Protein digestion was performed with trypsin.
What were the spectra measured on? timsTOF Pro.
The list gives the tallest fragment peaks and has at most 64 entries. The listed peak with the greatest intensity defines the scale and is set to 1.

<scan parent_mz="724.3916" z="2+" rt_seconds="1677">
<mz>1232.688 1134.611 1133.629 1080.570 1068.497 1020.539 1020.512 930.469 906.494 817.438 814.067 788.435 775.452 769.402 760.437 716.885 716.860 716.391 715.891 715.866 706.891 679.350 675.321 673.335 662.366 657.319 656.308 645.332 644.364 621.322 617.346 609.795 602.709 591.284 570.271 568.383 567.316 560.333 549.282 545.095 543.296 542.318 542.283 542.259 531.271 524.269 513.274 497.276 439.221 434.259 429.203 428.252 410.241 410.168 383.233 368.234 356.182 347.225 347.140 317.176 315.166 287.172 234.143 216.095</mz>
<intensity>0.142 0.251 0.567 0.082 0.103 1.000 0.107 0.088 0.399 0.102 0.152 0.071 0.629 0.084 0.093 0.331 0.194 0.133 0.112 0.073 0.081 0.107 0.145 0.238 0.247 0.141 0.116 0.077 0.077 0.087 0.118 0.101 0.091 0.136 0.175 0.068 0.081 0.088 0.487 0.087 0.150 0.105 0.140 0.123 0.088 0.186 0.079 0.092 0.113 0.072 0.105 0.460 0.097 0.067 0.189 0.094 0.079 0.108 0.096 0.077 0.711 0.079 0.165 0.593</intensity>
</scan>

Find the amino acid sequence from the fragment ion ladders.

Precursor m/z 724.3916, charge 2+, neutral mass 1446.769 Da.

y-ion ladder, read starting at the C-terminus, from H2O plus a proton (19.018):
y2 234.143: +215.125 = a mass that would fit K + S
y3 347.225: +113.082 = L/I
y4 434.259: +87.034 = S
y5 549.282: +115.023 = D
y6 662.366: +113.084 = L/I
y7 775.452: +113.086 = L/I
y8 906.494: +131.042 = M
y9 1020.539: +114.045 = N
y10 1133.629: +113.090 = L/I
y11 1232.688: +99.059 = V
Difference between MH+ and the last y ion: 215.09 = a mass that would fit N + T, or Q + S

We read the b series from the N-terminus, starting from a proton (1.007):
b2 216.095: +215.088 = a mass that would fit N + T, or Q + S
b3 315.166: +99.071 = V
b4 428.252: +113.086 = L/I
b5 542.283: +114.031 = N
b6 673.335: +131.052 = M

Together the steps give <gap 215.088>VLNMLLDSL<gap 215.125>, with each open stretch written as its mass. L = Leu or Ile.

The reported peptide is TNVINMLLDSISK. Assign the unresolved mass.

215.088 Da is TN, whose residues add up to 215.091.
215.125 Da is SK, whose residues add up to 215.127.
Total: 1446.775 Da calculated, 1446.769 Da from the precursor.

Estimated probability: 99%
Assignments:
y9: 1020.539
b3: 315.166
y7: 775.452
b2: 216.095
y10: 1133.629
y5: 549.282
b4: 428.252
y8: 906.494
y6: 662.366
b6: 673.335
y2: 234.143
y11: 1232.688
b5: 542.283
precursor-NH3^2 M+1: 716.391
b6-NH3: 656.308
precursor-NH3^2: 715.891
y3: 347.225
b4-H2O: 410.241
y5-H2O: 531.271
b7-NH3: 769.402
y10^2: 567.316
a3: 287.172
y6-H2O: 644.364
a6: 645.332
y4: 434.259